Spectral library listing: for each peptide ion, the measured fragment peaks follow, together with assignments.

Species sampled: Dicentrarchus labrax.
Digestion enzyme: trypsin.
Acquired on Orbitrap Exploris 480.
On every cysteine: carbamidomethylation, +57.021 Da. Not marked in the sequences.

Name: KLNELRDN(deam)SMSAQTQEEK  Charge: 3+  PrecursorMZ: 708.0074
1246.623:5%
1245.636:9%
1138.505:60% = y10
1132.536:17%
1078.551:18%
1017.512:8%
997.461:31% = y17 2+
988.955:6% = y17-NH3 2+
949.506:13%
940.919:34% = y16 2+
931.914:5% = y16-H2O 2+
924.426:5%
920.429:11% = y8
889.414:13%
865.524:9%
856.414:19%
833.402:7% = y7
819.374:10% = y14 2+
762.362:8% = y6
745.353:10%
744.866:8% = b13 2+
743.333:15%
702.335:21% = precursor-NH3 3+
702.011:8% = precursor-H2O 3+
699.862:16%
699.355:7%
691.311:13%
690.309:10%
689.329:6%
680.233:14%
679.250:7%
672.842:6%
634.303:14% = y5
623.316:36%
616.226:9%
566.771:20%
550.054:6%
548.210:18%
547.209:15%
546.212:11%
536.276:5% = b9 2+
533.255:6% = y4
509.260:28%
492.759:80% = b8 2+
492.241:10%
484.247:14% = b8-NH3 2+
467.224:14%
444.253:16%
435.244:6% = b7 2+
405.200:7% = y3
387.191:5% = y3-H2O
363.198:5%
338.182:32%
276.155:15% = y2
258.144:11% = y2-H2O
248.161:5%
242.186:6% = b2
197.165:9%
175.119:22%
171.113:16%
147.113:23% = y1
143.118:16%
130.086:10% = y1-NH3
129.102:100% = y1-H2O
Posterior probability: 0.95

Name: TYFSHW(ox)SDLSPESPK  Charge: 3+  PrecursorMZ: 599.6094
1161.541:10% = y10
1143.529:10% = y10-H2O
1040.408:5% = b8
959.466:16% = y9
901.504:4%
872.435:6% = y8
843.446:5%
821.422:5%
786.902:75%
778.401:5%
777.893:4%
776.294:6%
766.855:11% = y13 2+
765.392:4%
757.848:4% = y13-H2O 2+
757.408:6% = y7
730.360:51%
721.850:4%
713.363:5%
708.350:4%
693.321:4% = y12 2+
679.837:20%
649.804:13% = y11 2+
644.323:20% = y6
640.797:4% = y11-H2O 2+
634.010:4%
631.312:6%
630.809:6%
574.235:5%
572.269:9% = y10-H2O 2+
557.294:23% = y5
543.297:5%
443.740:12%
386.227:6%
372.166:8% = internal FSH
354.157:6% = internal FSH-H2O
340.140:5% = internal HW(ox)
331.197:14% = y3
314.135:5% = internal SPE
310.171:4%
279.150:7% = y5 2+
272.172:6%
268.166:4%
265.118:13% = b2
244.165:22% = y2
237.123:100% = a2
227.176:22%
226.155:4% = y2-H2O
225.098:8% = internal SH
215.139:5%
199.180:46%
193.097:7%
192.102:5%
187.144:5%
175.119:15%
159.076:5%
147.113:16% = y1
138.055:6%
136.076:32% = imm(Y)
133.043:8%
131.081:9%
130.086:7% = y1-NH3
129.102:19% = y1-H2O
120.081:13% = imm(F)
Posterior probability: 0.90

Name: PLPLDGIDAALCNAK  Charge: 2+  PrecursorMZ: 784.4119
1357.681:37% = y13
1340.661:3% = y13-NH3
1339.668:2% = y13-H2O
1260.627:16% = y12
1256.617:4%
1211.570:2%
1169.585:1%
1147.542:49% = y11
1140.536:2%
1130.520:2% = y11-NH3
1129.536:2% = y11-H2O
1032.515:27% = y10
1001.435:2%
983.521:2%
975.493:7% = y9
870.436:3%
866.462:3%
862.409:38% = y8
845.386:2% = y8-NH3
753.380:5%
747.382:19% = y7
736.386:4% = y14 2+ isotope
735.885:4% = y14 2+
735.367:1%
725.380:2%
723.370:2%
716.303:2%
682.339:3%
679.342:48% = y13 2+
676.345:12% = y6
670.339:4% = y13-H2O 2+
656.326:2%
611.303:8% = internal PLDGID
605.308:12% = y5
593.302:2%
543.239:2%
536.308:2% = b5
510.254:2%
496.277:7% = internal PLDGI
492.224:14% = y4
475.198:3% = y4-NH3
468.283:10%
439.258:2% = internal LPLD
421.284:2% = b4
383.193:13% = internal PLDG
332.193:6% = y3
326.171:26% = internal PLD
315.167:2% = y3-NH3
311.138:2%
308.197:5% = b3
286.140:3% = internal LDG
283.144:8%
218.150:4% = y2
216.099:2%
211.144:42% = b2
183.149:100% = a2
173.092:3%
147.113:6% = y1
143.118:2%
136.076:11%
133.043:2% = imm(C(cam))
130.086:4% = y1-NH3
129.102:8% = y1-H2O
120.081:13%
Posterior probability: 0.99